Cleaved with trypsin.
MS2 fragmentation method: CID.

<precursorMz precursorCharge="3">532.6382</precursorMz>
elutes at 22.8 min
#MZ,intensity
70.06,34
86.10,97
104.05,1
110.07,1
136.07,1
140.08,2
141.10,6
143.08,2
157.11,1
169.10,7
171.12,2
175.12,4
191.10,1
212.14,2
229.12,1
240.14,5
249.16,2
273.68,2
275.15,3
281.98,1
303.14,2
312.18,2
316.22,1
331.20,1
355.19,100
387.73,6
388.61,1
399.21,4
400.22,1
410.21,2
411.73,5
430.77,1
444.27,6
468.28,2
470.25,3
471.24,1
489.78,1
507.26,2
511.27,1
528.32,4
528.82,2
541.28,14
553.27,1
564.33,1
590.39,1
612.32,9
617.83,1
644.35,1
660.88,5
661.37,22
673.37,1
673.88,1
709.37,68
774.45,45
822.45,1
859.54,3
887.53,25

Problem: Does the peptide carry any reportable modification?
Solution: The answer is no.

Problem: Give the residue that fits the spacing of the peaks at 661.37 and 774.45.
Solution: Observed 113.08, residue mass 113.08, matched to leucine or isoleucine (L/I).

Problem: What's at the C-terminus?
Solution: The residue is arginine (R).

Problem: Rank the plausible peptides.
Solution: RYLLDLLPAAASHR (99%)

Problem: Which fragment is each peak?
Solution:
| m/z | ion |
|---|---|
| 175.12 | y1 |
| 312.18 | y2 |
| 399.21 | y3 |
| 470.25 | y4 |
| 541.28 | y5 |
| 612.32 | y6 |
| 709.37 | y7 |
| 355.19 | y7(2+) |
| 822.45 | y8 |
| 411.73 | y8(2+) |
| 468.28 | y9(2+) |
| 273.68 | b4(2+) |
| 661.37 | b5 |
| 774.45 | b6 |
| 387.73 | b6(2+) |
| 887.53 | b7 |
| 444.27 | b7(2+) |
| 528.32 | b9(2+) |
| 157.11 | y1-H2O |
| 303.14 | b2-NH3 |
| 644.35 | b5-NH3 |
| 859.54 | a7 |
| 141.10 | internal-PA-CO |
| 169.10 | internal-PA |
| 240.14 | internal-PAA |
| 70.06 | imm(P) |
| 86.10 | imm(L/I) |
| 110.07 | imm(H) |
| 136.07 | imm(Y) |

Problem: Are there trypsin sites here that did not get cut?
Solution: 1, on the C-terminal side of R1.

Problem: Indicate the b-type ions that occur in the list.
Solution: b4, b5, b6, b7 and b9.